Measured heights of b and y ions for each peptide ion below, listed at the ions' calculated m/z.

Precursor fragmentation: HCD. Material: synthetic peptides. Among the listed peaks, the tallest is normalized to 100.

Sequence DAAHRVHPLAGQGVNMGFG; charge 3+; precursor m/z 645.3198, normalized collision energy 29
187.071; 9 b2,
223.108; 29 y2,
258.108; 1 b3,
280.129; 7 y3,
394.202; 5 b7++,
395.167; 2 b4,
411.170; 4 y4,
442.728; 3 b8++,
499.270; 5 b9++,
534.789; 9 b10++,
551.268; 2 b5,
563.299; 4 b11++,
627.329; 16 b12++,
650.337; 5 b6,
655.839; 47 b13++,
705.373; 39 b14++,
762.395; 100 b15++,
770.396; 2 y15++,
787.396; 29 b7,
827.915; 16 b16++,
856.426; 69 b17++,
997.533; 4 b9,
1068.570; 3 b10

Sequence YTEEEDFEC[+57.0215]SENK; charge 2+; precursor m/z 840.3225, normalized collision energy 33
147.113; 24 y1,
261.156; 65 y2,
265.118; 78 b2,
390.198; 14 y3,
394.161; 11 b3,
477.230; 81 y4,
523.203; 17 b4,
637.261; 100 y5,
766.304; 75 y6,
913.372; 66 y7,
1028.399; 74 y8,
1157.442; 71 y9,
1286.484; 59 y10,
1415.527; 62 y11,
1516.574; 18 y12

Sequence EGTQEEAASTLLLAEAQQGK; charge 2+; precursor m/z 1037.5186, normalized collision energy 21
147.113; 2 y1,
204.134; 17 y2,
332.193; 19 y3,
416.178; 10 b4,
460.251; 20 y4,
531.289; 40 y5,
545.220; 17 b5,
660.331; 56 y6,
674.263; 14 b6,
731.368; 100 y7,
745.300; 22 b7,
816.337; 35 b8,
844.452; 73 y8,
893.963; 5 y17++,
903.369; 13 b9,
944.487; 3 y18++,
957.536; 59 y9,
1004.417; 8 b10,
1070.620; 32 y10,
1117.501; 16 b11,
1171.668; 30 y11,
1230.585; 28 b12,
1258.700; 60 y12,
1329.737; 38 y13,
1343.669; 23 b13,
1400.774; 26 y14,
1414.706; 14 b14,
1529.817; 18 y15,
1543.749; 9 b15,
1614.786; 4 b16,
1658.859; 9 y16,
1742.844; 4 b17,
1870.903; 4 b18

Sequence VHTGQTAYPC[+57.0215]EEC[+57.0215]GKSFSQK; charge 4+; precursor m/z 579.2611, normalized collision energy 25
147.113; 1 y1,
237.135; 1 b2,
275.171; 1 y2,
298.656; 1 y5++,
312.659; 2 b6++,
338.182; 1 b3,
348.177; 6 b7++,
362.203; 1 y3,
429.709; 2 b8++,
471.229; 1 y8++,
486.211; 40 y12+++,
523.262; 2 b5,
540.566; 11 y13+++,
558.251; 1 b10++,
596.304; 1 y5,
600.272; 1 y10++,
624.310; 6 b6,
680.287; 6 y11++,
695.347; 26 b7,
728.813; 100 y12++,
810.345; 22 y13++,
845.864; 1 y14++,
858.410; 8 b8,
941.451; 1 y8,
1070.494; 1 y9,
1199.536; 1 y10

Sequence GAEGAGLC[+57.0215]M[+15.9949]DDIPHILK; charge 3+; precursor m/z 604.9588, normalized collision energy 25
129.066; 43 b2,
147.113; 11 y1,
187.144; 1 y3++,
258.108; 22 b3,
260.197; 16 y2,
304.200; 9 y5++,
315.130; 9 b4,
360.742; 4 y6++,
373.281; 4 y3,
386.167; 13 b5,
443.188; 1 b6,
475.769; 4 y8++,
510.340; 3 y4,
549.287; 9 y9++,
556.273; 20 b7,
607.393; 54 y5,
629.302; 64 y10++,
685.844; 17 y11++,
714.355; 71 y12++,
720.477; 6 y6,
749.873; 28 y13++,
778.384; 100 y14++,
835.504; 4 y7,
842.905; 38 y15++,
950.531; 5 y8,
1093.392; 3 b11,
1097.566; 4 y9,
1257.597; 3 y10